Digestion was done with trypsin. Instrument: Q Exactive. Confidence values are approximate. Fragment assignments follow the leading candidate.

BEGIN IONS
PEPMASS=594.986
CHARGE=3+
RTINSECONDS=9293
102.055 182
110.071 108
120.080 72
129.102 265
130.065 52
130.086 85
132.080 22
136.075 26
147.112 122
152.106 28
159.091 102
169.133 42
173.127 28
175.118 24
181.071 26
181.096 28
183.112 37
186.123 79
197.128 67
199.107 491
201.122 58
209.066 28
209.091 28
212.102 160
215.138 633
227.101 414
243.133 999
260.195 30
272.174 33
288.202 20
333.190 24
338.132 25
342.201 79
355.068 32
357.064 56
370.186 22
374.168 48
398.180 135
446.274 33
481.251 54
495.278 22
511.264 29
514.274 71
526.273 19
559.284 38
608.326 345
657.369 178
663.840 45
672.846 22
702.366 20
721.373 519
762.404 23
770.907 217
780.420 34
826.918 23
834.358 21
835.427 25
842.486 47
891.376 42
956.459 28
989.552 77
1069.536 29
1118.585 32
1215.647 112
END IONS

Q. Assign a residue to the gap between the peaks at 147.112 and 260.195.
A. With a residue mass of 113.084, leucine or isoleucine (L/I) matches the gap of 113.083.

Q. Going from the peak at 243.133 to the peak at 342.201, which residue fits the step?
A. Peak-to-peak difference 99.068; matches valine (V), residue mass 99.068.

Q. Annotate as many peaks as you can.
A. imm E 102.06, imm F 120.08, y1-H2O 129.10, y1-NH3 130.09, y1 147.11, imm W 159.09, int(VP-CO) 169.13, int(GK) 186.12, int(VP) 197.13, int(PE-CO) 199.11, int(PE-H2O) 209.09, int(PN) 212.10, a2 215.14, int(PE) 227.10, b2 243.13, y2 260.20, int(FGK) 333.19, b3 342.20, int(PEF) 374.17, int(PNW) 398.18, y3 446.27, y12^3 481.25, y8^2 495.28, int(PNWI) 511.26, y13^3 514.27, int(KPNW) 526.27, int(PEFGK) 559.28, y10^2 608.33, y5 657.37, y11-H2O^2 663.84, y11^2 672.85, y12^2 721.37, y13^2 770.91, y14-NH3^2 826.92, y14^2 835.43, y7 842.49, y8 989.55, y9 1118.59, y10 1215.65

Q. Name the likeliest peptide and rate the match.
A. LEVPEPEFGKPNWIK
Est. probability: 99%